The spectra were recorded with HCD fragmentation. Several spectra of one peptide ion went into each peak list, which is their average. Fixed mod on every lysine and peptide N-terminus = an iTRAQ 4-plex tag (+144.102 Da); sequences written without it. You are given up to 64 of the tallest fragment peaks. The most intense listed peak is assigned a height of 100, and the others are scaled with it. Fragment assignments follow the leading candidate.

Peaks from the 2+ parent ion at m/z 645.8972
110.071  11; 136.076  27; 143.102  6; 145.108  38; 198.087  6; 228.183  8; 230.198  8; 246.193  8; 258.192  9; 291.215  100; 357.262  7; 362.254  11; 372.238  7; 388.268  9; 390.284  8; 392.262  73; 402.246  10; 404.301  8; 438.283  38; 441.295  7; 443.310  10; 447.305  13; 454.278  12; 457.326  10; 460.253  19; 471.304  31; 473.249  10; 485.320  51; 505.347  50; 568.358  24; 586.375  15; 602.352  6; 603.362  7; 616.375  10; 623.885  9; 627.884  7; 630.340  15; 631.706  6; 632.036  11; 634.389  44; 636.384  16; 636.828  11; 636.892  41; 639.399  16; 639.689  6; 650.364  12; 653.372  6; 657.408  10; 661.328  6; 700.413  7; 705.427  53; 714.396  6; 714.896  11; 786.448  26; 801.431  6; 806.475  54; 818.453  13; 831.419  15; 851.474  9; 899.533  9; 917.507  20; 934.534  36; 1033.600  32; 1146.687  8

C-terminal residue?
Residue: lysine (K).

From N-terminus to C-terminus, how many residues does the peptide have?
It has 9 residues.

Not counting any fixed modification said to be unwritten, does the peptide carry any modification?
Modifications to report: none.

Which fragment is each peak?
145.108 → intact tag
230.198 → a1
258.192 → b1
291.215 → y1
357.262 → b2
392.262 → y2
457.326 → a3
485.320 → b3
505.347 → y3
568.358 → b4-H2O
616.375 → y4-H2O
634.389 → y4
636.892 → p-H2O++
639.399 → b5-H2O
657.408 → b5
705.427 → y5
786.448 → b6
806.475 → y6
899.533 → b7
917.507 → y7-NH3
934.534 → y7
1033.600 → y8

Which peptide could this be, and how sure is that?
LVQTAELTK
Assignment confidence: 0.99

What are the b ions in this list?
b1, b2, b3, b5, b6 and b7.

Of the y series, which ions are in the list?
y1, y2, y3, y4, y5, y6, y7 and y8.

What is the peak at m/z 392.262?
Ion: y2. m/z: 392.262. Corresponds to the last 2 residues (TK), charge 1+.